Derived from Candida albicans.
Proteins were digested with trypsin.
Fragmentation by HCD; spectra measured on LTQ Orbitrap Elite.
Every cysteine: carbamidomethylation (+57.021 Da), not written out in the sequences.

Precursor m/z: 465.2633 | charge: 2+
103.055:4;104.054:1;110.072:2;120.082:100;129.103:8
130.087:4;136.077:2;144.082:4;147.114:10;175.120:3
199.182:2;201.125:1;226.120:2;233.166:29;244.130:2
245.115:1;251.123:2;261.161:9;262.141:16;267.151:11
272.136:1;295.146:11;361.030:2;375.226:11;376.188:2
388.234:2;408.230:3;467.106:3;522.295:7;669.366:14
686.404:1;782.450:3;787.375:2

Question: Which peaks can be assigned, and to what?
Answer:
- y1, 147.114
- y2, 262.141
- y3, 375.226
- y4, 522.295
- y5, 669.366
- y6, 782.450
- b2, 261.161
- b3, 408.230
- y1-H2O, 129.103
- y1-NH3, 130.087
- y2-H2O, 244.130
- y2-NH3, 245.115
- a2, 233.166
- int(FF-CO), 267.151
- int(FF), 295.146
- int(FLD), 376.188
- imm F, 120.082

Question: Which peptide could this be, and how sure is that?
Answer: FLFFLDK
Conf.: 99%
Competing matches: -

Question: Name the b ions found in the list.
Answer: b2 and b3.

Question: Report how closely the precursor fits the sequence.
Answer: The expected m/z is 465.2602, making the error +6.7 ppm.

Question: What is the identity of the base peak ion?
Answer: The annotation at m/z 120.082 is imm F, which stands for the immonium ion of phenylalanine.